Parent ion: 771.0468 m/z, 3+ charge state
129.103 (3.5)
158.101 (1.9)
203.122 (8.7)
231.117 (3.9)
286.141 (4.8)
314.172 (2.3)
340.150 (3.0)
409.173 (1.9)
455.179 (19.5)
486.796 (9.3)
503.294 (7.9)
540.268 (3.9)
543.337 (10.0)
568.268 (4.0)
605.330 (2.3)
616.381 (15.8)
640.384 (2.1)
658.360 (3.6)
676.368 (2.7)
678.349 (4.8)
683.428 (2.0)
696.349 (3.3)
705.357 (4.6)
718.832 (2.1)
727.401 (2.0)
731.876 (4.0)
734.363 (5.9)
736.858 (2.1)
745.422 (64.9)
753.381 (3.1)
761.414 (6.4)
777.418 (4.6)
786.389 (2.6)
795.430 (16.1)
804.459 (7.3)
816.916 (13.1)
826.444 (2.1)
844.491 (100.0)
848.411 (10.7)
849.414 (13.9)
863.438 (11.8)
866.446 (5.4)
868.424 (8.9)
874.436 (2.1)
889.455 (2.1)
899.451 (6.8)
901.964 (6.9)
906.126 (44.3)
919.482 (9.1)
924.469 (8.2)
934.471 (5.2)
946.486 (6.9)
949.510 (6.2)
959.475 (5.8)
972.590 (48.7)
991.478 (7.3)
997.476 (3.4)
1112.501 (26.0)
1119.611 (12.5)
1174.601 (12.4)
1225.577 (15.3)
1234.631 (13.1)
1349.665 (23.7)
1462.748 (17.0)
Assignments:
129.10: y(1)-H2O
203.12: a(2)
231.12: b(2)
658.36: y(6)-H2O
676.37: y(6)
731.88: y(13)++
804.46: y(7)
919.48: y(8)
959.48: y(18)-CH4SO++
991.48: y(18)++
1119.61: y(10)
1234.63: y(11)
1349.67: y(12)
1462.75: y(13)
Peptide call: MVVDAVSM[Oxidation]LDDSLDKEMIGVK 0.90
Theoretical neutral mass: 2310.1157 Da | Explained intensity: 18% | Cleavages seen: 9 of 20 | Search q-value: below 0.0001 | Protein match: T-complex protein 1 subunit eta (BN1205_054440, A0A125YFZ4) | Protein positions: 180-200 | Organism: Toxoplasma gondii | Stretches of unproven order: M1-V2, D4-M8, S12-L13, E16-K21

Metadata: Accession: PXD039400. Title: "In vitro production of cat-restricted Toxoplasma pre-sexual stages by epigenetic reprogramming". The study's record names Homo sapiens and Toxoplasma gondii RH. Sample details: strain: RH AP2XII-1 mAID / AP2XI-2 mAID; material: infected human foreskin fibroblast cells; genotype: AP2XII-1 and AP2XI-2 conditional double knockdown (auxin-inducible degron); treatment: indole-3-acetic acid (AP2 depletion); time: 48 h; medium: DMEM with 10% fetal bovine serum. Proteolysis was carried out with trypsin. Measurements were performed with Q Exactive HF as the instrument.